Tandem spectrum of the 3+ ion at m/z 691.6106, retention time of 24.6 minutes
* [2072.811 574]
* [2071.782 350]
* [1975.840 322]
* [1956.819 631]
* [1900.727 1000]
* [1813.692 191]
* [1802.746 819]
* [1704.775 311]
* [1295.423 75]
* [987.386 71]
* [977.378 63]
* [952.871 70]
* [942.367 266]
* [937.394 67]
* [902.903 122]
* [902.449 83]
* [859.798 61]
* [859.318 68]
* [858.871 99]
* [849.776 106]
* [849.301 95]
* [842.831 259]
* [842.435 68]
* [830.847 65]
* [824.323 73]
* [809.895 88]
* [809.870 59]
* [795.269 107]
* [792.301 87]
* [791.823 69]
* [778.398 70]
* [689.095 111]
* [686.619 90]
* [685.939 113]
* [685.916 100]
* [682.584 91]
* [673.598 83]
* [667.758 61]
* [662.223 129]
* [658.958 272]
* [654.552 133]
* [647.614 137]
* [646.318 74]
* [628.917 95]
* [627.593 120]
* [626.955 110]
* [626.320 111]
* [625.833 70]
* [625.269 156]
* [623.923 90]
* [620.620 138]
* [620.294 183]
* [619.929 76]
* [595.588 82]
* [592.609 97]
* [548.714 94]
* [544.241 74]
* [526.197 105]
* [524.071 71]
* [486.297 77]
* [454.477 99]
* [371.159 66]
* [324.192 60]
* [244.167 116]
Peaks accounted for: 244.167 y2+ +PK, 486.297 y4+ +EI, 778.398 y6+ +YE, 792.301 y12++, 842.831 y13++ +T, 1813.692 y14+ +E, 1900.727 y15+ +S, 646.318 b6+, 942.367 b8+ +S[+79.9663]E, 1295.423 b11+ +GS[+79.9663]E, 1802.746 y15-H3PO4+, 937.394 y16-H3PO4++, 977.378 y16-H2O++, 371.159 b4-H2O+, 849.776 b14-H2O++, 658.958 prec-H3PO4+++, 685.939 prec-NH3+++, 2072.811 prec+
Ranked matches:
  TASETRS[+79.9663]EGS[+79.9663]EYEEIPK (0.95)
PTMs: phosphorylation on S7 and phosphorylation on S10 | Calculated mass: 2071.8024 Da | Share of listed intensity explained: 44% | Bond coverage: 9 of 16 | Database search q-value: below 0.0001 | Protein's organism: Homo sapiens | Precursor neutral mass: 2071.810 Da | Residues the ladder does not order: T1-A2, S7-E8, G9-E11, Y12-E13, E14-I15, P16-K17

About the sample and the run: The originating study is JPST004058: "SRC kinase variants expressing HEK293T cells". Origin (species): Homo sapiens. Sample details: strain: HEK293T; material: cell lysate; extract: TiO2 phosphopeptide enrichment. Protease used: trypsin.